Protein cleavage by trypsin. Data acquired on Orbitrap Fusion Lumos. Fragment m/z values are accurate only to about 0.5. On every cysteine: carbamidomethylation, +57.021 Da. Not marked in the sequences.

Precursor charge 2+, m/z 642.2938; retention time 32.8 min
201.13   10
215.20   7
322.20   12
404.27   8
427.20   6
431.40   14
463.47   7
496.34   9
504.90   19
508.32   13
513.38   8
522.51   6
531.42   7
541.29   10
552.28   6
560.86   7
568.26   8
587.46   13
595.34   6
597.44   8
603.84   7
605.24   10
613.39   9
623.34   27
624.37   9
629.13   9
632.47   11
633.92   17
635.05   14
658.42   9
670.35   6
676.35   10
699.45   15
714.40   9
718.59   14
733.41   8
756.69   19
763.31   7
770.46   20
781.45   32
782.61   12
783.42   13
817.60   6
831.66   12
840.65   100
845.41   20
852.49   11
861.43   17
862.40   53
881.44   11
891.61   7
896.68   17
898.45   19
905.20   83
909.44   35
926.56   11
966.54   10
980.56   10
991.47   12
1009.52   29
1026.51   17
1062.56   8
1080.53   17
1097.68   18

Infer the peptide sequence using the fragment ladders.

The neutral mass of the precursor (m/z 642.2938, 2+) is 1282.573 Da.

We read the y series from the C-terminus, starting from water plus a proton (19.018):
y2 322.20: +303.18 = a gap, perhaps F + R, or M(+15.99) + R
y4 552.28: +230.08 = a gap, perhaps D + D, or E + T, or M + V
y5 699.45: +147.17 = F
y6 770.46: +71.01 = A
y7 898.45: +127.99 = K/Q
y8 1026.51: +128.06 = K/Q
y9 1097.68: +71.17 = A
Step from the last y ion to MH+: 185.90 = W

Reading, N- to C-terminus: WA(K/Q)(K/Q)AF{230.08}{303.18} (unresolved stretches are given as masses).

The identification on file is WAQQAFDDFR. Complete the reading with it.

DD accounts for the 230.08 gap (calc. 230.054).
FR accounts for the 303.18 gap (calc. 303.170).
Total: 1282.573 Da calculated, 1282.573 Da from the precursor.

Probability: 99%
Matched peaks: 322.20 y2; 552.28 y4; 699.45 y5; 770.46 y6; 898.45 y7; 1026.51 y8; 1097.68 y9; 881.44 y7-17; 1009.52 y8-17; 1080.53 y9-17; 496.34 b4-18; 568.26 b5-17; 714.40 b6-18